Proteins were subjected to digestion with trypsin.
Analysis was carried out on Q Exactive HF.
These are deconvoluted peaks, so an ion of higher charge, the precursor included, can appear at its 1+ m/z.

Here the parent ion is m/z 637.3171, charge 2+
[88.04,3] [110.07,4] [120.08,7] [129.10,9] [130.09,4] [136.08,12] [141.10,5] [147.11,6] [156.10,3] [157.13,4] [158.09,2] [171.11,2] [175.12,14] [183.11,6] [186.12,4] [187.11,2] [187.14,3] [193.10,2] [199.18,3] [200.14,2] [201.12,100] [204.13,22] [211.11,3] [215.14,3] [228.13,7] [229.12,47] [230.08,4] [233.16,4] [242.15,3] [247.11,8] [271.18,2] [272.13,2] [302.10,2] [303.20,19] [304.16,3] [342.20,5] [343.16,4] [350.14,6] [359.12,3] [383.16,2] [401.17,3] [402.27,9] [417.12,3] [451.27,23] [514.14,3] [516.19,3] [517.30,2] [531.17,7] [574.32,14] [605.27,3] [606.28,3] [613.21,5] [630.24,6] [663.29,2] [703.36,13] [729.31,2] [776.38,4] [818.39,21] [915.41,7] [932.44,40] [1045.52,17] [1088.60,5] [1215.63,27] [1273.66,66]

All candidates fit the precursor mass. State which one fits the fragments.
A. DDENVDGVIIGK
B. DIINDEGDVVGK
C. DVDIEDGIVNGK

Option B, DIINDEGDVVGK.

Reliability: very high, 99%
Fragment ions: 147.11 y1, 204.13 y2, 303.20 y3, 402.27 y4, 517.30 y5, 574.32 y6, 703.36 y7, 818.39 y8, 932.44 y9, 1045.52 y10, 229.12 b2, 342.20 b3, 129.10 y1-H2O, 130.09 y1-NH3, 186.12 y2-H2O, 187.11 y2-NH3, 915.41 y9-NH3, 211.11 b2-H2O, 88.04 a1, 201.12 a2, 200.14 IN-CO internal, 228.13 IN internal, 230.08 ND internal, 272.13 GDV internal, 302.10 DEG internal, 343.16 IND internal, 359.12 NDE internal, 401.17 EGDV internal, 417.12 DEGD internal